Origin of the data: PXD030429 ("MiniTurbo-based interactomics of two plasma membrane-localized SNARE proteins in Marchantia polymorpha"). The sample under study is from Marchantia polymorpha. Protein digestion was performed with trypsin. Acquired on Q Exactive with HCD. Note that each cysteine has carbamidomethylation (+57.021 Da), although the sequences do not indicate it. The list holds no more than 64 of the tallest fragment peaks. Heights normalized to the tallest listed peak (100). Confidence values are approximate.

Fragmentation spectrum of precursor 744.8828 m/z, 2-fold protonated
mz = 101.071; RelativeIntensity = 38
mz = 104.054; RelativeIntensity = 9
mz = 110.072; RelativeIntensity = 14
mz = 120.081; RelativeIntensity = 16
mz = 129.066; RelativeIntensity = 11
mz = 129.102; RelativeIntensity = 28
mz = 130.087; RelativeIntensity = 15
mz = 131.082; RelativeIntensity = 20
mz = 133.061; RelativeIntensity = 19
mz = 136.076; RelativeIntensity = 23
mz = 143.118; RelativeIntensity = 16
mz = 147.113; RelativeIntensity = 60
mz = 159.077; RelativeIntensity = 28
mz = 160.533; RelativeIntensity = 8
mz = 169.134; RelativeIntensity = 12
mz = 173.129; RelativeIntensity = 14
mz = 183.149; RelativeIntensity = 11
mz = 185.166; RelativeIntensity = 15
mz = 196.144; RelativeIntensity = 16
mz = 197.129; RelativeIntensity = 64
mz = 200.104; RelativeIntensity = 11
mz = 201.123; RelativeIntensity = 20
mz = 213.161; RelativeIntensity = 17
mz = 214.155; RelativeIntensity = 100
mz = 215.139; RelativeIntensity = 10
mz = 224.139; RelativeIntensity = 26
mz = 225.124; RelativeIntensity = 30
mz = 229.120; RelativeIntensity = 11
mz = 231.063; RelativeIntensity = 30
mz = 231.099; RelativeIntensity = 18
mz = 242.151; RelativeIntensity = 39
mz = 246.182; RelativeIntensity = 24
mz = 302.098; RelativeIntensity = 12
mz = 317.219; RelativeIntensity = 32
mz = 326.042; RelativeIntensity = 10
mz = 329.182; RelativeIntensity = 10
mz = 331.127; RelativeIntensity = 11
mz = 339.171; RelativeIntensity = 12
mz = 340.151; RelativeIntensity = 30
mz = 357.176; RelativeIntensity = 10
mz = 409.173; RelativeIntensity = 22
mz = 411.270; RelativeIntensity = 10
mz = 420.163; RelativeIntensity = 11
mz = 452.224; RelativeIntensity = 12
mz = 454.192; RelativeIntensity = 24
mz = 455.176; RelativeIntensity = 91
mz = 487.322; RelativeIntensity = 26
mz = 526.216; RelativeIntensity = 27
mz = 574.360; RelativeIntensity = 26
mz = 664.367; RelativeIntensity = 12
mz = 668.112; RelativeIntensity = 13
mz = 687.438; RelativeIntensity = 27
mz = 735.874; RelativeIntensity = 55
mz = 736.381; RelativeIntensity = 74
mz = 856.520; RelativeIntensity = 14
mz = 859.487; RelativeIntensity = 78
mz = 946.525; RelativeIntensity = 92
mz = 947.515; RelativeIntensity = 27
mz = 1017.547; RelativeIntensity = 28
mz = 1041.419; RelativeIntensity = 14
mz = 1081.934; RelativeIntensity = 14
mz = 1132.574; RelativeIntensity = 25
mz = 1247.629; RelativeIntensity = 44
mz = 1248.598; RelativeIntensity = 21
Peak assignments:
214.155,a2
946.525,y10
455.176,b4-17
859.487,y9
736.381,prec-17(2+)
147.113,y1
735.874,prec-18(2+)
1247.629,y13
242.151,b2
101.071,a1
317.219,y3
340.151,b3-17
231.063,internal DD
225.124,b2-17
1017.547,y11
159.077,internal AS
129.102,y1-18
687.438,y7
526.216,b5-17
487.322,y5
224.139,b2-18
574.360,y6
1132.574,y12
454.192,b4-18
246.182,y2
131.082,internal AS-28
201.123,internal IS
130.087,y1-17
173.129,internal IS-28
339.171,b3-18
302.098,internal DDA
331.127,internal DASG
229.120,internal LD
357.176,b3
329.182,a3
Leading candidate: QLDDASGDISGLAVK (99%)
Molecular formula: C62H105N17O25 | Theoretical neutral mass: 1487.7468 Da | Precursor error: +2.9 ppm | Bonds covered: 11 of 14 | Precursor neutral mass: 1487.751 Da | Cleavage: one end was not made by the enzyme | Order not shown by the fragments: Q1-L2, G7-D8, G11-L12